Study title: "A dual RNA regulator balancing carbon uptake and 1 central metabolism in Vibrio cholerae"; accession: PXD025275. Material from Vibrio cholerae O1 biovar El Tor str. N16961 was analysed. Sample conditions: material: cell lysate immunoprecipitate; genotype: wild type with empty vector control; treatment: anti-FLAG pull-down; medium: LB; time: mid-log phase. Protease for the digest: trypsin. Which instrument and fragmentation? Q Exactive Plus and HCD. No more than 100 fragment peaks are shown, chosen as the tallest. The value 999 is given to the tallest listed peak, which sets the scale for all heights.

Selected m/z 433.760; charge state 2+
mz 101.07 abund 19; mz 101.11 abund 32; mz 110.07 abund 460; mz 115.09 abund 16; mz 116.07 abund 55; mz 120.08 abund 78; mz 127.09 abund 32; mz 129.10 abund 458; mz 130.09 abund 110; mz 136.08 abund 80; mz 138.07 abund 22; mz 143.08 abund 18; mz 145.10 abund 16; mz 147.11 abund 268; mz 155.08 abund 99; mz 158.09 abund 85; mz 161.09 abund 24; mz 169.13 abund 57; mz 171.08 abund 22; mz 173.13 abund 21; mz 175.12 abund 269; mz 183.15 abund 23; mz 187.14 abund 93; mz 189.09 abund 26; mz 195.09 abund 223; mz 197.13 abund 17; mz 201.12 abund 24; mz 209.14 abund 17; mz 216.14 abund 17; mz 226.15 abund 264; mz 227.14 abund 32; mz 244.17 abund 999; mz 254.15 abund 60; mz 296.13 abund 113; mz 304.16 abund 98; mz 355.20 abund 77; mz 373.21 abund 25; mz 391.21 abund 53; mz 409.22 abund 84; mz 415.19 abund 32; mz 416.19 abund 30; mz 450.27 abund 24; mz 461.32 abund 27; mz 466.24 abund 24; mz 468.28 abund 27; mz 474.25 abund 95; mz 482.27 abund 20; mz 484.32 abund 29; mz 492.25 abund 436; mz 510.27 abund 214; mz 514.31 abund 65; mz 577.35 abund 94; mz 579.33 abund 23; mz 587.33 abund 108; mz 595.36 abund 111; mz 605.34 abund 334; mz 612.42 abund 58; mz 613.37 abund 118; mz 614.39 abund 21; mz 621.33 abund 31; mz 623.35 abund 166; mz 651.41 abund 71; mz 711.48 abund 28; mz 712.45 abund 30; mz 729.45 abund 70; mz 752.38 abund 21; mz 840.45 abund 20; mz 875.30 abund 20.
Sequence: HGTITIPK [firm, 99%]
Intensity explained: 65%; Bond coverage: 7 of 7; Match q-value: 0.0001; Protein: Glutamyl-Q tRNA(Asp) synthetase (gluQ, Q9KUC7); Residues: 153-160; Organism: Vibrio cholerae; Stretches of unproven order: none
Peak identities: 147.11 = y1, 244.17 = y2, 729.45 = y7, 195.09 = b2, 296.13 = b3, 409.22 = b4, 510.27 = b5, 623.35 = b6, 129.10 = y1-H2O, 130.09 = y1-NH3, 226.15 = y2-H2O, 227.14 = y2-NH3, 391.21 = b4-H2O, 492.25 = b5-H2O, 605.34 = b6-H2O, 595.36 = a6, 373.21 = internal GTIT, 101.11 = immonium K, 110.07 = immonium H